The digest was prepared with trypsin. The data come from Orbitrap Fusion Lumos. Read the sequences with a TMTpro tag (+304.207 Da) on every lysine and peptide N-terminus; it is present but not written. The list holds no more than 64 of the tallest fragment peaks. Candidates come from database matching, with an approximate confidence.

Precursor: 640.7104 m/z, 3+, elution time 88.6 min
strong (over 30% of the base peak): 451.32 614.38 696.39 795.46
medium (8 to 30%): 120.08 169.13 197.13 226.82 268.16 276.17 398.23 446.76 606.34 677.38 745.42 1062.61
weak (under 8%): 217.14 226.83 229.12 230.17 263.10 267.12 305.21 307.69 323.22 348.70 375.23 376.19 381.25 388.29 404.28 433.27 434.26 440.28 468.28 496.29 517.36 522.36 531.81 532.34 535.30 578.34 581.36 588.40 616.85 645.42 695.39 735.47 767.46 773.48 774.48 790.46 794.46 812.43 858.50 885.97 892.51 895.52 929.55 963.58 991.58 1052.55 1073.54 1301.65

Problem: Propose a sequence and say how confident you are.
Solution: YLDVPVALMYK, probability 99%

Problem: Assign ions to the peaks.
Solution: 169.13 int(VP-CO), 197.13 int(VP), 229.12 int(LD), 268.16 int(PVA), 305.21 tag ion, 307.69 y2++, 381.25 int(PVAL), 440.28 a1+, 451.32 y1+, 468.28 b1+, 581.36 b2+, 614.38 y2+, 696.39 b3+, 745.42 y3+, 767.46 a4+, 795.46 b4+, 858.50 y4+, 892.51 b5+, 929.55 y5+, 963.58 a6+, 991.58 b6+, 1062.61 b7+

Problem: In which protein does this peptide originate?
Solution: Outer membrane protein beta-barrel domain-containing protein (Bd0293, Q6MR08), residues 103 to 113.